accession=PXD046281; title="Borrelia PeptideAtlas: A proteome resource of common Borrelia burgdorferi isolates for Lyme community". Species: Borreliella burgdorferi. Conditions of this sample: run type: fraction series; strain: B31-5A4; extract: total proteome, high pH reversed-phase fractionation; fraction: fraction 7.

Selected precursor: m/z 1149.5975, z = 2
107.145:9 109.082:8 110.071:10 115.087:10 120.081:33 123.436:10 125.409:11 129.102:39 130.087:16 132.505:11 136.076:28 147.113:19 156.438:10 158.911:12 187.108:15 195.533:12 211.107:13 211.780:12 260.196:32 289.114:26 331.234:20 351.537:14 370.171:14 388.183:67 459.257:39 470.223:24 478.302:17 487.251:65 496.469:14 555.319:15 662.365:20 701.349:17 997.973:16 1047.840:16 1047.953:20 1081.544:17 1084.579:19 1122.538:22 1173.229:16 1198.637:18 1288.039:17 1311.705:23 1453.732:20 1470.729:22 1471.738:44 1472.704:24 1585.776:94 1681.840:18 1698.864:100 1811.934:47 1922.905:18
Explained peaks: 120.08 Imm-F; 129.10 y1-H2O; 130.09 y1-NH3; 147.11 y1; 187.11 b2; 260.20 y2; 289.11 internal SSN; 331.23 y3; 370.17 b4-H2O; 388.18 b4; 459.26 a5; 470.22 b5-NH3; 478.30 y4; 487.25 b5; 1470.73 y12; 1811.93 y15
Best candidate: VSSNVILN(+0.98)C(+57.02)LEKEDAFFALK
Match confidence: high, 85%
Alternative assignments: something unlisted (very low, 15%)
Modified residues: deamidation on N8 and carbamidomethylation on C9 | Molecular formula: C103H164N24O33S | Calculated monoisotopic mass: 2297.1613 Da | Error: +8.3 ppm | Explained intensity: 40% | Precursor neutral mass: 2297.180 Da | Order not fixed by the main ion series: V1-S2, S3-N4, I6-N8, C9-F16